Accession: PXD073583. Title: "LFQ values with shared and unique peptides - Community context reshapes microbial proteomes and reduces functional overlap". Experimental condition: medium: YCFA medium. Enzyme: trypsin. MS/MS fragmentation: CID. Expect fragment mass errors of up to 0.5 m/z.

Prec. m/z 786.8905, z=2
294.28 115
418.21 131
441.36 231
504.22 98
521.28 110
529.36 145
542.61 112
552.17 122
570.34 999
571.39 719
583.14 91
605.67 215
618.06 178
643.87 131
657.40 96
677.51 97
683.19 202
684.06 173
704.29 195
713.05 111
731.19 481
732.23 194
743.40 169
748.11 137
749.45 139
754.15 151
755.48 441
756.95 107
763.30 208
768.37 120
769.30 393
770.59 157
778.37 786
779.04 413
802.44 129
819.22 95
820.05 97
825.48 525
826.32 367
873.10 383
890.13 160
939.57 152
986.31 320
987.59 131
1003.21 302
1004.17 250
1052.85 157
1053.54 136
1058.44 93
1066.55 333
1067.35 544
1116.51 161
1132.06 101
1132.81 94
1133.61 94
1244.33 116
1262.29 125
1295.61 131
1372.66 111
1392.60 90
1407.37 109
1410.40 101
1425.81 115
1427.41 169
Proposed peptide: YGGNENLAAIEFFK
Confidence in the match: secure
Modifications: none; Bonds covered: 8 of 13; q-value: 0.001; From protein: 1,4-alpha-glucan branching enzyme GlgB (glgB, A0A1M5ZPA4); Location: 334-347; Measured neutral mass: 1571.766 Da; Order not fixed by the main ion series: Y1-G3, N4-E5, N6-L7, F13-K14
Ion assignments:
294.28 115 y2
418.21 131 ?
441.36 231 y3
504.22 98 b5-NH3
521.28 110 b5
529.36 145 ?
542.61 112 ?
552.17 122 ?
570.34 999 y4
571.39 719 ?
583.14 91 ?
605.67 215 ?
618.06 178 ?
643.87 131 ?
657.40 96 ?
677.51 97 ?
683.19 202 y5
684.06 173 ?
704.29 195 ?
713.05 111 ?
731.19 481 ?
732.23 194 ?
743.40 169 ?
748.11 137 ?
749.45 139 ?
754.15 151 ?
755.48 441 ?
756.95 107 ?
763.30 208 ?
768.37 120 ?
769.30 393 ?
770.59 157 ?
778.37 786 prec-H2O++
779.04 413 ?
802.44 129 b8-NH3
819.22 95 b8
820.05 97 ?
825.48 525 y7
826.32 367 ?
873.10 383 ?
890.13 160 ?
939.57 152 ?
986.31 320 ?
987.59 131 ?
1003.21 302 ?
1004.17 250 ?
1052.85 157 ?
1053.54 136 ?
1058.44 93 ?
1066.55 333 ?
1067.35 544 ?
1116.51 161 ?
1132.06 101 ?
1132.81 94 ?
1133.61 94 ?
1244.33 116 ?
1262.29 125 ?
1295.61 131 y11
1372.66 111 ?
1392.60 90 ?
1407.37 109 ?
1410.40 101 ?
1425.81 115 ?
1427.41 169 ?